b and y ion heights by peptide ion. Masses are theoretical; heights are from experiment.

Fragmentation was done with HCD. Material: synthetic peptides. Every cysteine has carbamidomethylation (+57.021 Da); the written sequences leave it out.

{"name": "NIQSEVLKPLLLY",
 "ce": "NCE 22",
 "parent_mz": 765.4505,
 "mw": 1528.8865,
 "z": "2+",
 "mz_values": [182.0812, 228.1343, 295.1652, 356.1928, 408.2493, 443.2249, 456.7611, 505.2875, 561.8295, 572.2675, 618.3715, 618.3861, 651.8870, 671.3359, 674.9136, 708.4291, 746.4811, 784.4199, 859.5651, 912.5149, 958.6335, 1087.6761, 1122.6517, 1174.7081, 1235.7358, 1302.7667, 1348.8198],
 "intensity_values": [1842, 3308, 7270, 3986, 651, 1278, 51, 163, 1177, 2352, 9999, 9999, 3484, 4953, 5136, 227, 6318, 5156, 4218, 1523, 3242, 1698, 1926, 5224, 7651, 2973, 994],
 "annotation": ["y1", "b2", "y2", "b3", "y3", "b4", "b8++", "b9++", "b10++", "b5", "b11++", "y5", "y11++", "b6", "b12++", "y12++", "y6", "b7", "y7", "b8", "y8", "y9", "b10", "y10", "b11", "y11", "b12"]}

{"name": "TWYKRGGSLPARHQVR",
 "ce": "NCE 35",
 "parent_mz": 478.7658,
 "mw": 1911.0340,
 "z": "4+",
 "mz_values": [175.1190, 270.1561, 274.1874, 288.1343, 288.5035, 383.7252, 402.2459, 432.2516, 445.2568, 487.9552, 488.7936, 504.2724, 532.3096, 539.3049, 542.3096, 560.8203, 589.3311, 604.3361],
 "intensity_values": [734, 94, 36, 505, 66, 26, 113, 497, 377, 1144, 71, 50, 80, 364, 9999, 85, 652, 2759],
 "annotation": ["y1", "y4++", "y2", "b2", "y7+++", "y6++", "y3", "y7++", "y12+++", "y13+++", "y8++", "b13+++", "y9++", "y4", "y14+++", "y10++", "y11++", "y15+++"]}

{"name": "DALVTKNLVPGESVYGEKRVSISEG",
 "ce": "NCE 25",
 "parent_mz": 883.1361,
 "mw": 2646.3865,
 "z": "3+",
 "mz_values": [187.0713, 300.1554, 399.2238, 438.2509, 500.2715, 531.2829, 612.8146, 742.4094, 847.4232, 855.4935, 896.9574, 954.5618, 1010.5209, 1061.5586, 1074.5684, 1125.0923, 1174.6265, 1224.6219],
 "intensity_values": [1296, 4611, 1949, 830, 1594, 691, 1451, 736, 9999, 1155, 3071, 4831, 4624, 1389, 2291, 5878, 1338, 1113],
 "annotation": ["b2", "b3", "b4", "y8++", "b5", "y10++", "y11++", "b7", "y16++", "b8", "y17++", "b9", "y19++", "y10", "y20++", "y21++", "y22++", "y11"]}

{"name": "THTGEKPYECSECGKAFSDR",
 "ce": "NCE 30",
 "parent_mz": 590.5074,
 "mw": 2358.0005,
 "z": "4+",
 "mz_values": [175.1190, 239.1139, 340.1616, 376.1903, 377.1779, 390.7036, 457.7220, 470.7189, 524.2463, 526.2256, 569.2363, 578.7562, 595.2834, 611.9347, 612.5944, 654.3206, 658.7715, 673.9560, 707.6385, 723.2928, 780.3999, 804.8245, 853.3509, 917.3984, 940.4305],
 "intensity_values": [1389, 6918, 688, 191, 817, 184, 247, 1222, 1616, 629, 2431, 717, 3654, 556, 593, 410, 1294, 2171, 9999, 1748, 443, 1072, 3816, 382, 297],
 "annotation": ["y1", "b2", "b3", "b7++", "y3", "y7++", "b8++", "y8++", "y4", "b5", "y14+++", "y10++", "y5", "y15+++", "b16+++", "b6", "y11++", "y17+++", "y18+++", "y12++", "y7", "y13++", "y14++", "y15++", "y8"]}

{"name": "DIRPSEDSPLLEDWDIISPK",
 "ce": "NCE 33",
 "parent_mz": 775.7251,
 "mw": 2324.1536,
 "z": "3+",
 "mz_values": [147.1128, 229.1183, 244.1656, 331.1976, 385.2194, 444.2816, 450.7065, 499.2329, 555.7749, 557.3657, 612.3170, 672.3926, 676.8383, 698.3468, 713.3848, 813.3737, 858.4720, 900.4058, 973.4989, 1102.5415, 1105.5706, 1110.5426, 1215.6256, 1223.6266, 1328.7096, 1352.6692, 1467.6962],
 "intensity_values": [1621, 1206, 5908, 9999, 2475, 2142, 1926, 4516, 1302, 1893, 890, 2832, 642, 1598, 1518, 4045, 3381, 9716, 6000, 7787, 615, 9579, 3579, 2027, 1097, 814, 1318],
 "annotation": ["y1", "b2", "y2", "y3", "b3", "y4", "b8++", "b9++", "b10++", "y5", "b11++", "y6", "b12++", "b6", "y12++", "b7", "y7", "b8", "y8", "y9", "y19++", "b10", "y10", "b11", "y11", "b12", "b13"]}

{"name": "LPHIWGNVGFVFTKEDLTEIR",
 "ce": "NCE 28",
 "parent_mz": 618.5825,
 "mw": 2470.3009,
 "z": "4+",
 "mz_values": [175.1190, 211.1441, 288.2030, 417.2456, 487.7640, 499.9364, 502.2746, 518.2933, 552.7984, 561.2982, 626.3326, 675.8668, 684.3666, 704.3879, 746.4043, 749.4010, 754.3953, 766.4037, 777.9117, 786.7462, 818.4308, 827.4460, 875.4469, 912.9781, 917.4992, 974.5207, 1003.5419, 1006.0178, 1104.5895, 1121.5891, 1251.6580],
 "intensity_values": [429, 728, 702, 227, 170, 122, 475, 598, 957, 299, 3684, 2274, 398, 146, 387, 9999, 218, 1433, 2524, 565, 1055, 290, 754, 660, 367, 453, 242, 1186, 267, 374, 167],
 "annotation": ["y1", "b2", "y2", "y3", "b9++", "y12+++", "y8++", "y4", "y9++", "b10++", "y10++", "y11++", "b12++", "b6", "y6", "y12++", "y19+++", "b20+++", "y13++", "y20+++", "b7", "y14++", "y7", "y16++", "b8", "b9", "y8", "y17++", "y9", "b10", "y10"]}

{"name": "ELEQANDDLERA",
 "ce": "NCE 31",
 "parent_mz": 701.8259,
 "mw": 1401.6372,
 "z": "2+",
 "mz_values": [243.1339, 246.1561, 372.1765, 375.1987, 452.2120, 488.2827, 500.2351, 571.2722, 603.3097, 718.3366, 832.3795, 903.4166, 1031.4752, 1157.4957, 1160.5178],
 "intensity_values": [3110, 1848, 981, 1723, 233, 2778, 235, 380, 3401, 3088, 7895, 9999, 4155, 159, 3491],
 "annotation": ["b2", "y2", "b3", "y3", "y8++", "y4", "b4", "b5", "y5", "y6", "y7", "y8", "y9", "b10", "y10"]}

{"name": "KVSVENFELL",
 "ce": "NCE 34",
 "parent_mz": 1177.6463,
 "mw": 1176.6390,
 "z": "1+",
 "mz_values": [132.1019, 228.1707, 245.1860, 315.2027, 374.2286, 414.2711, 521.2970, 543.3137, 657.3566, 764.3825, 804.4250, 933.4677, 1046.5516],
 "intensity_values": [241, 1348, 817, 2346, 392, 4182, 293, 8588, 4736, 369, 6147, 9999, 6977],
 "annotation": ["y1", "b2", "y2", "b3", "y3", "b4", "y4", "b5", "b6", "y6", "b7", "b8", "b9"]}